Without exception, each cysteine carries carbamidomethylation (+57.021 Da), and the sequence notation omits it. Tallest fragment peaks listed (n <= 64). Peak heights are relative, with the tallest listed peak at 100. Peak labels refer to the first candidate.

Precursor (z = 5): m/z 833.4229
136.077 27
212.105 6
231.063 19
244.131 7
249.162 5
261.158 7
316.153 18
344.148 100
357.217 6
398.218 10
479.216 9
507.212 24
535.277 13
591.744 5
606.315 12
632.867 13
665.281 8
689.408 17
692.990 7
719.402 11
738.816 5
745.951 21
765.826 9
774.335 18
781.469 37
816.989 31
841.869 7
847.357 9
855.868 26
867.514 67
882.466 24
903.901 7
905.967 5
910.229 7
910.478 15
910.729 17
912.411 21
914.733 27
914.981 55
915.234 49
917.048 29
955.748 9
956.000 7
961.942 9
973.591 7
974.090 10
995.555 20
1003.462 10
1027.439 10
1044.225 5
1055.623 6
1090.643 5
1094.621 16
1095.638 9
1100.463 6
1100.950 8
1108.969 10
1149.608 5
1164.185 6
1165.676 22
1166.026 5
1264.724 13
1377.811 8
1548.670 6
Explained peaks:
mz,ion
136.077,imm(Y)
212.105,PN internal
231.063,b2
244.131,y2-NH3
261.158,y2
316.153,a3
344.148,b3
357.217,TAAI internal
398.218,y3
479.216,a4
507.212,b4
535.277,y4
606.315,y5
632.867,y11++
689.408,y12++
719.402,y6
745.951,y13++
781.469,y14++
816.989,y15++
867.514,y16++
882.466,y7
917.048,y17++
973.591,y18++
974.090,y18++ isotope
995.555,y8
1027.439,b20++
1090.643,y20++
1094.621,y9
1100.463,b21-NH3++
1108.969,b21++
1164.185,y21++
1264.724,y11
1377.811,y12
Possible peptides:
1. DDLYPNGSGNGSAESSHFFAYLVTAAILVAVLYIAHHNK via the M+1 peak | probable, 90%
Molecular formula: C190H281N49O57; Theoretical neutral mass: 4161.0596 Da; Bonds covered: 22 of 38; From protein: Trans-Golgi network integral membrane protein 2 (TGOLN2, O43493); Position in protein: 368-406; Organism: Homo sapiens; Measured neutral mass: 4162.078 Da (M+1 peak)

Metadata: Source species: Homo sapiens. The protein sample was treated with trypsin for digestion. Acquired with HCD fragmentation.